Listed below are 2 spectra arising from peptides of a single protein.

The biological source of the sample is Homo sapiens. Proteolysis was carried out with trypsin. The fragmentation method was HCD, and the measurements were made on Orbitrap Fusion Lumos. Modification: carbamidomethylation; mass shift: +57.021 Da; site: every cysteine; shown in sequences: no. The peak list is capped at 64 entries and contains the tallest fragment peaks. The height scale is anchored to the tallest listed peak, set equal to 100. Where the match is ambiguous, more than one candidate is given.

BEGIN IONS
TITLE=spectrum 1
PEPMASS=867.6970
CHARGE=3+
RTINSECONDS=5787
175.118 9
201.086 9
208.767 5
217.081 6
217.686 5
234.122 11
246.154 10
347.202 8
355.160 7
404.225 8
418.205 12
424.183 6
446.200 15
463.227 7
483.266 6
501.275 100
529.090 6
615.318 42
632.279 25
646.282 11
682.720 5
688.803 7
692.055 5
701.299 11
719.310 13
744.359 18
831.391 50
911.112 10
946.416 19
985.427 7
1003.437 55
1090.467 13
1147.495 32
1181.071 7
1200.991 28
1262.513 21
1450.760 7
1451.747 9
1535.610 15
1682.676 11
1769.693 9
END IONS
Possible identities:
1) [Acetyl]-ASPGSGFWSFGSEDGSGDSENPGTAR, 99%
Fragment assignments: y1 = 175.118; b2 = 201.086; internal-SE = 217.081; y2 = 246.154; y3 = 347.202; b4 = 355.160; y4 = 404.225; b5-H2O = 424.183; internal-PGSGF = 446.200; y5-H2O = 483.266; y5 = 501.275; y6 = 615.318; internal-PGSGFW = 632.279; b7 = 646.282; y7 = 744.359; y8 = 831.391; y9 = 946.416; y10-H2O = 985.427; y10 = 1003.437; y11 = 1090.467; y12 = 1147.495; y24^2 = 1200.991; y13 = 1262.513; y16 = 1535.610; y17 = 1682.676

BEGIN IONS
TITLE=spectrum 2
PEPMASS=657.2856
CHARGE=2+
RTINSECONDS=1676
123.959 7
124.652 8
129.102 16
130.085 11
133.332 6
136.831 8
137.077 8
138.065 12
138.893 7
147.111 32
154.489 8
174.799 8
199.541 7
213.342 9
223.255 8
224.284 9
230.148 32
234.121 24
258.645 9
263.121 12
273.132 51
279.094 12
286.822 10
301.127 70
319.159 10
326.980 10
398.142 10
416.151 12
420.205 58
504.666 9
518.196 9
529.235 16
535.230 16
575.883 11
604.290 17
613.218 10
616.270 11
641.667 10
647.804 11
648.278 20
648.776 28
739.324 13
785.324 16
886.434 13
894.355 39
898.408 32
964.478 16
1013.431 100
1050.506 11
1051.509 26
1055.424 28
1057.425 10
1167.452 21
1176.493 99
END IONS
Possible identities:
1) HYDLSYDTGDK, 99%
Fragment assignments: y1-H2O = 129.102; y1-NH3 = 130.085; y1 = 147.111; a2 = 273.132; internal-YD = 279.094; b2 = 301.127; y3 = 319.159; b3-H2O = 398.142; b3 = 416.151; y4 = 420.205; b4 = 529.235; y5 = 535.230; b5 = 616.270; precursor-H2O^2 = 648.278; precursor-H2O^2 isotope = 648.776; y7 = 785.324; b7 = 894.355; y8 = 898.408; y9 = 1013.431; b10 = 1167.452; y10 = 1176.493

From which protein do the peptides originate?
Glutamate decarboxylase 2 (GAD2, Q05329).

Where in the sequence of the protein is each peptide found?
ASPGSGFWSFGSEDGSGDSENPGTAR (2-27), HYDLSYDTGDK (432-442).

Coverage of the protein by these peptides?
Coverage by residue: 37 of 585 (6%).